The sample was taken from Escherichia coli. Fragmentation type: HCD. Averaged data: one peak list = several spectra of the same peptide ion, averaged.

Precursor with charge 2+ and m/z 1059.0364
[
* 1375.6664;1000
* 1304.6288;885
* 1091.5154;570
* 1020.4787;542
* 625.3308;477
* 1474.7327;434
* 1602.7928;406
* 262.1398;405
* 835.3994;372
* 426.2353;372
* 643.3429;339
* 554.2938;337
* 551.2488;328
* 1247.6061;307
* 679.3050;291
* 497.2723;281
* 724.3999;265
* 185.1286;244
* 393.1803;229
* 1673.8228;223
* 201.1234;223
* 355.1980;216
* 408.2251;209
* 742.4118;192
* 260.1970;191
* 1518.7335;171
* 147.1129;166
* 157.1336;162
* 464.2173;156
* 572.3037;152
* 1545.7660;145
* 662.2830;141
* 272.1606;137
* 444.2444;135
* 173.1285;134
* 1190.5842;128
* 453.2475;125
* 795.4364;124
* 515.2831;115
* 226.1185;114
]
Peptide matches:
- SLATAAGAVAGGVAGQGVQSAMN[Deamidated]K [firm]
Modified residues: deamidation on N23
Chemical formula: C87H149N27O32S
Theoretical neutral mass: 2116.0583 Da
Matched intensity: 93%
Protein match: Outer membrane lipoprotein SlyB (slyB, P0A905)
Species: Escherichia coli
Residues the ladder does not order: S1-L2, T4-A5, G15-Q16, G17-V18
Peak assignments: y_1 +K (147.1129); y_2 +N[Deamidated] (262.1398); y_3 +M (393.1803); y_4 +A (464.2173); y_5 +S (551.2488); y_6 +Q (679.3050); y_8 +GV (835.3994); y_10 +GQ (1020.4787); y_11 +A (1091.5154); y_12 +V (1190.5842); y_13 +G (1247.6061); y_14 +G (1304.6288); y_15 +A (1375.6664); y_16 +V (1474.7327); y_17 +A (1545.7660); y_18 +G (1602.7928); y_19 +A (1673.8228); b_2 +SL (201.1234); b_3 +A (272.1606); b_5 +TA (444.2444); b_6 +A (515.2831); b_7 +G (572.3037); b_8 +A (643.3429); b_9 +V (742.4118); y_6-NH3 (662.2830); b_4-H2O (355.1980); b_5-H2O (426.2353); b_6-H2O (497.2723); b_7-H2O (554.2938); b_8-H2O (625.3308); b_9-H2O (724.3999); b_10-H2O (795.4364); a_2 (173.1285); int LA-CO (157.1336); int LA (185.1286)